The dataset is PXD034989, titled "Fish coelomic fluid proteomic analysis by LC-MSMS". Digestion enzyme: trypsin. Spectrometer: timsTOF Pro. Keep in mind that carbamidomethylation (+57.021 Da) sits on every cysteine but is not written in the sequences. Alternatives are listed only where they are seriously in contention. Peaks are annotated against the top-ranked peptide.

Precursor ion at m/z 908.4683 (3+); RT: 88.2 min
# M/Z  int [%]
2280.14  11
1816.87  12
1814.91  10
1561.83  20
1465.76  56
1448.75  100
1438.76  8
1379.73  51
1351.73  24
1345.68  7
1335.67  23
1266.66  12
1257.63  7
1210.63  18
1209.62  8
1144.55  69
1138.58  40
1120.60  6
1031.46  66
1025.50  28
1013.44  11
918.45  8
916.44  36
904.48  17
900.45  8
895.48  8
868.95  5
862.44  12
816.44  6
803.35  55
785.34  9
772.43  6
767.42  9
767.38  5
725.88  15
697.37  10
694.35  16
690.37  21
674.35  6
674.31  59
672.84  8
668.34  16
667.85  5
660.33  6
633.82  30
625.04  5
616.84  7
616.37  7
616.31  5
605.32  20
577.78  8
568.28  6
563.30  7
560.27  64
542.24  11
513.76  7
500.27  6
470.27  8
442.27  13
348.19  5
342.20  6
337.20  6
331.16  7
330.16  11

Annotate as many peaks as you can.
348.19 y3 +SNK | 560.27 y5 +PD | 674.31 y6 +N | 803.35 y7 +E | 916.44 y8 +L | 1031.46 y9 +D | 1144.55 y10 +L | 1257.63 y11 +L | 672.84 y12++ +S | 330.16 b3 +TDI | 500.27 b5 +IG | 694.35 b7 +GH | 862.44 b9 +PA | 1025.50 b10 +Y | 1138.58 b11 +I | 1209.62 b12 +A | 605.32 b12++ | 1266.66 b13 +G | 633.82 b13++ | 1379.73 b14 +L | 690.37 b14++ | 904.48 b18++ | 331.16 y3-NH3 | 785.34 y7-H2O | 1013.44 y9-H2O | 1448.75 b15-H2O | 1561.83 b16-H2O | 895.48 b18-H2O++ | 1351.73 a14 | 342.20 int DII

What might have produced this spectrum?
{"TDIIGGHPAYIAGLSLLDLENPDSNK": "99%"}

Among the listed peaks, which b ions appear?
b3, b5, b7, b9, b10, b11, b12, b13, b14 and b18.

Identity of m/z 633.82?
The m/z 633.82 peak is b13++, meaning the first 13 residues (TDIIGGHPAYIAG), charge 2+.

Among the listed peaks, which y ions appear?
y3, y5, y6, y7, y8, y9, y10, y11 and y12.

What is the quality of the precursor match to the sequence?
By calculation the m/z is 908.4677, which means an error of +0.6 ppm.